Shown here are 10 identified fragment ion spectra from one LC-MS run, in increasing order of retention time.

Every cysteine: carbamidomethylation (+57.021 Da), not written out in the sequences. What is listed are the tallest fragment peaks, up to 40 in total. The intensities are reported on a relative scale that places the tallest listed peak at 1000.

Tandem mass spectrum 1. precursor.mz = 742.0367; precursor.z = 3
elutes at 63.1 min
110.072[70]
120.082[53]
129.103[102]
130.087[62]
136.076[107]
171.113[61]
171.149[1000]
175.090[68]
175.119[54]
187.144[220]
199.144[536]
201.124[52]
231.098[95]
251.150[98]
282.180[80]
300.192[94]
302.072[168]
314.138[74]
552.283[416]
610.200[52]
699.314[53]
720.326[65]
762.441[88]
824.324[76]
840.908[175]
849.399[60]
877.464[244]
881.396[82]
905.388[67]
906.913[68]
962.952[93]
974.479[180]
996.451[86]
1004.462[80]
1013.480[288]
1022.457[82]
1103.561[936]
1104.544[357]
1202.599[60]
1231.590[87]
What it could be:
1. VVTIDSYEDVPEN(+0.98)SEASLKK: 0.90
Assignments:
ion	m/z
y7	762.44
y8	877.46
y10	1103.56
y10^2+	552.28
y17^2+	962.95
y18^2+	1013.48
b2	199.14
b3	300.19
y1-18	129.10
y1-17	130.09
b3-18	282.18
b9-18	1004.46
a2	171.15
int. VT	201.12
Imm-Y	136.08

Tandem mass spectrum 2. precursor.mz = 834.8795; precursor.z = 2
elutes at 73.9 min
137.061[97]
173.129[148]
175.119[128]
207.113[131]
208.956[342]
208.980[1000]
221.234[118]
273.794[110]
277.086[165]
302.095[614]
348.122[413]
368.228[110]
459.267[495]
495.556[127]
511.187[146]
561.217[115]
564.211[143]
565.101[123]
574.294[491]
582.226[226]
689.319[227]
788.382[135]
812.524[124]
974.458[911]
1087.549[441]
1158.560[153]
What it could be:
1. SFM(+15.99)EAIDAVDN(+0.98)GINR: 0.98
Assignments:
ion	m/z
y1	175.12
y4	459.27
y5	574.29
y6	689.32
y7	788.38
y9	974.46
y10	1087.55
y11	1158.56
b4	511.19
b5	582.23
b5-18	564.21
a2	207.11
int. M(+15.99)E	277.09
int. M(+15.99)EA	348.12

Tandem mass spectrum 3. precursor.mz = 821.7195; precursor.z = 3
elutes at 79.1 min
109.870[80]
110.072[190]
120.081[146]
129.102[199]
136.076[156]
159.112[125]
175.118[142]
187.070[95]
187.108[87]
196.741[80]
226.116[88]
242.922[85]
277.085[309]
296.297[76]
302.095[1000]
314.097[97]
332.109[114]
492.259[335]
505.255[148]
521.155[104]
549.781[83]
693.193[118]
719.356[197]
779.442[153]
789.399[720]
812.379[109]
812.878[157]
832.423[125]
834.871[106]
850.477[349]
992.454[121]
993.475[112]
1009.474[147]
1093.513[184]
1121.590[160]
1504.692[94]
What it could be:
1. DESLPLREEHYTCLVDLCGR picked at isotope +1: 0.90
Assignments:
ion	m/z
y1	175.12
y4	505.26
y6	719.36
y7	832.42
y8	992.45
y9	1093.51
y16^2+	1009.47
b3	332.11
y12-18	1504.69
b3-18	314.10
Imm-H	110.07
Imm-Y	136.08

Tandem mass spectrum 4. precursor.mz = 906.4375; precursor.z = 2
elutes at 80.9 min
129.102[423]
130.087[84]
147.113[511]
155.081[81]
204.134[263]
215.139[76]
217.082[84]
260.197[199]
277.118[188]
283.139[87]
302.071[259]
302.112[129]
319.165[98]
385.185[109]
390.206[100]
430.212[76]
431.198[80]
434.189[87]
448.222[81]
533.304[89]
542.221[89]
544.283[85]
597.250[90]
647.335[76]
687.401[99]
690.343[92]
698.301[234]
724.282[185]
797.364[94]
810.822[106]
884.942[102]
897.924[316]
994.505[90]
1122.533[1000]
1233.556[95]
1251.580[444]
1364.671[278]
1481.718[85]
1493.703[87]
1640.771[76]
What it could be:
1. (+43.01)-KFEIEPVEVTYDDGK: 0.90
Assignments:
ion	m/z
y1	147.11
y2	204.13
y3	319.17
y4	434.19
y5	597.25
y6	698.30
y7	797.36
y10	1122.53
y11	1251.58
y12	1364.67
y14	1640.77
b3	448.22
b5	690.34
b12	1493.70
y1-18	129.10
y1-17	130.09
y11-18	1233.56
b3-18	430.21
b3-17	431.20
b4-17	544.28
prec-17^2+	897.92
int. FE	277.12
int. FEI	390.21

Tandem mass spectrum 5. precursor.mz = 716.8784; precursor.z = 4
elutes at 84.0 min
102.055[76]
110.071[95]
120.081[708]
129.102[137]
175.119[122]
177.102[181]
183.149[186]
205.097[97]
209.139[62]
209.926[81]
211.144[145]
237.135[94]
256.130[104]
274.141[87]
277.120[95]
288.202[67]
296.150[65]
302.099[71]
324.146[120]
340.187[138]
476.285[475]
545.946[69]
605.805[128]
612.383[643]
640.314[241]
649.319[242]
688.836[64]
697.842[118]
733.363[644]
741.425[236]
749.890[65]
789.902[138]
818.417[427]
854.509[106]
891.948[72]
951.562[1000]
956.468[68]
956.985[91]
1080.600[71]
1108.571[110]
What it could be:
1. HVLHVHQTEESPALGFEPLEPNILR picked at isotope +2: 0.99
Assignments:
ion	m/z
y1	175.12
y2	288.20
y5	612.38
y6	741.43
y7	854.51
y8	951.56
y8^2+	476.29
y9	1080.60
b2	237.14
b10^2+	605.81
b11^2+	649.32
b12^2+	697.84
b13^2+	733.36
b14^2+	789.90
b15^2+	818.42
b15^3+	545.95
b16^2+	891.95
b17^2+	956.47
b11-18^2+	640.31
b12-18^2+	688.84
a2	209.14
int. GF-28	177.10
int. PL-28	183.15
int. GF	205.10
int. PL	211.14
int. SPA	256.13
int. FE	277.12
int. EPL	340.19
Imm-E	102.06
Imm-H	110.07
Imm-F	120.08

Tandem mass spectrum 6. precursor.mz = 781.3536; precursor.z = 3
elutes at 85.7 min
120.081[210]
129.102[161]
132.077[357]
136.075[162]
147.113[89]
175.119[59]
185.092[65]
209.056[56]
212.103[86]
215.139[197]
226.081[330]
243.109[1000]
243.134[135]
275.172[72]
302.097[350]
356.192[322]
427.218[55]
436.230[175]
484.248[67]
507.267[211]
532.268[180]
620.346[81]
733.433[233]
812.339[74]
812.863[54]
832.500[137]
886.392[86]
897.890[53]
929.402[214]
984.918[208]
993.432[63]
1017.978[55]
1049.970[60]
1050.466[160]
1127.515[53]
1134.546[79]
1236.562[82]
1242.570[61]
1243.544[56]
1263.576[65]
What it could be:
1. NQLQSFM(+15.99)SFDTEDHLGAEQK picked at isotope +1: 0.90
Assignments:
ion	m/z
y1	147.11
y2	275.17
y5	532.27
y10	1127.52
y11	1242.57
y14^2+	812.34
y16^2+	929.40
y17^2+	993.43
y18^2+	1049.97
b2	243.11
b3	356.19
b4	484.25
y1-18	129.10
y17-17^2+	984.92
y18-64^2+	1017.98
b2-17	226.08
Imm-F	120.08
y18^2+ iso1	1050.47

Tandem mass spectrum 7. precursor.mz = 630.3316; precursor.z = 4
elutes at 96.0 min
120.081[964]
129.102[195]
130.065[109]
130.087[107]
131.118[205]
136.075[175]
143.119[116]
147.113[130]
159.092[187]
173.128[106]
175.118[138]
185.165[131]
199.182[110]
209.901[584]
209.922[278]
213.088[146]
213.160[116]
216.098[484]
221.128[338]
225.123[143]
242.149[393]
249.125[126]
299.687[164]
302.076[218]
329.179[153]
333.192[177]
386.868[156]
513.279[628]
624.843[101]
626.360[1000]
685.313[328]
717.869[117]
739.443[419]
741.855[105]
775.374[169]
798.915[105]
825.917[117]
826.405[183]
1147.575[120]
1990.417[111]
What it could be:
1. LRNEILQTDWTSVIEKEEWK picked at isotope +1: 0.90
Assignments:
ion	m/z
y1	147.11
y2	333.19
y11^2+	717.87
y12^2+	775.37
y13^2+	825.92
b4	513.28
b5	626.36
b6	739.44
y1-18	129.10
y1-17	130.09
Imm-W	159.09

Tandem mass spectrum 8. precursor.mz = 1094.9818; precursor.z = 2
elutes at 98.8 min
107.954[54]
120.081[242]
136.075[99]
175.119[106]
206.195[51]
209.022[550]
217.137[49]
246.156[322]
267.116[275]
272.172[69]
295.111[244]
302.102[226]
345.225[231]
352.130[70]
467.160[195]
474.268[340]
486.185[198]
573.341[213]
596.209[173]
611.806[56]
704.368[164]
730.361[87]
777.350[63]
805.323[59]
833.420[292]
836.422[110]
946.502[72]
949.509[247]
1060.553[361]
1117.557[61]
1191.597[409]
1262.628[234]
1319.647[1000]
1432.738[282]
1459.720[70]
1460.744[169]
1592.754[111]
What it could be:
1. M(+15.99)FGDECLGAMNIEMVEVAR picked at isotope +1: 0.99
Assignments:
ion	m/z
y1	175.12
y2	246.16
y3	345.23
y4	474.27
y5	573.34
y6	704.37
y7	833.42
y8	946.50
y9	1060.55
y10	1191.60
y11	1262.63
y12	1319.65
y13	1432.74
y14	1592.75
b2	295.11
b3	352.13
b4	467.16
b5	596.21
b7-64	805.32
a2	267.12
Imm-F	120.08

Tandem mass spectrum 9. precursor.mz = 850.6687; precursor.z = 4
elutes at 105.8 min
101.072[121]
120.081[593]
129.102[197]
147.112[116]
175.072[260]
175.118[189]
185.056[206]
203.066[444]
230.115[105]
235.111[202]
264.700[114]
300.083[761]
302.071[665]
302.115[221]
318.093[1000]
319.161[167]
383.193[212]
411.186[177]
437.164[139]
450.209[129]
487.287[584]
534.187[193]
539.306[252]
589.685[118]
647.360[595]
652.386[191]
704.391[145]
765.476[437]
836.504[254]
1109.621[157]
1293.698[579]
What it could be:
1. DSDFSFVEGTHEQSLQALNPSCLALLNHLR picked at isotope +1: 0.85
Assignments:
ion	m/z
y1	175.12
y4	539.31
y5	652.39
y6	765.48
y7	836.50
y9	1109.62
y11	1293.70
y11^2+	647.36
y12^2+	704.39
b2	203.07
b3	318.09
b2-18	185.06
b3-18	300.08
b5-18	534.19
a2	175.07
int. SDFS	437.16
Imm-Q	101.07
Imm-F	120.08

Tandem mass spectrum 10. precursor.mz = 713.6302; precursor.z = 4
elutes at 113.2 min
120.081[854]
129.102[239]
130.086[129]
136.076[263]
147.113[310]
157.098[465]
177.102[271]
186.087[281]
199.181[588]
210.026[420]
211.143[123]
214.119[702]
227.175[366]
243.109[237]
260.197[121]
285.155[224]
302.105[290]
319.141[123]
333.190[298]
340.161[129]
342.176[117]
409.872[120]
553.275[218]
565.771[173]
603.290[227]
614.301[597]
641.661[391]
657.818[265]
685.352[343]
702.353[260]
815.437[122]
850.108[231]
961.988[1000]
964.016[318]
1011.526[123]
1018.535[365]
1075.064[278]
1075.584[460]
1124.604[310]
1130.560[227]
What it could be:
1. VGGFGGQVILPLAHTIEHEEFMEVIK picked at isotope +1: 0.90
Assignments:
ion	m/z
y1	147.11
y2	260.20
y16^2+	961.99
y16^3+	641.66
y17^2+	1018.54
y18^2+	1075.06
y19^2+	1124.60
b2	157.10
b3	214.12
b7	603.29
b8	702.35
b9	815.44
y1-17	130.09
a2	129.10
int. GQ	186.09
int. IL-28	199.18
int. LP	211.14
int. IL	227.18
int. GGQ	243.11
int. GQV	285.16
int. GGFG	319.14
int. GGQV	342.18
Imm-F	120.08

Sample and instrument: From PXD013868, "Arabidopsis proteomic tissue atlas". The sample originates from Arabidopsis thaliana. Sample details: strain: Columbia-0; genotype: wild type. The digesting enzyme was trypsin. MS/MS on Q Exactive HF, fragmentation by HCD.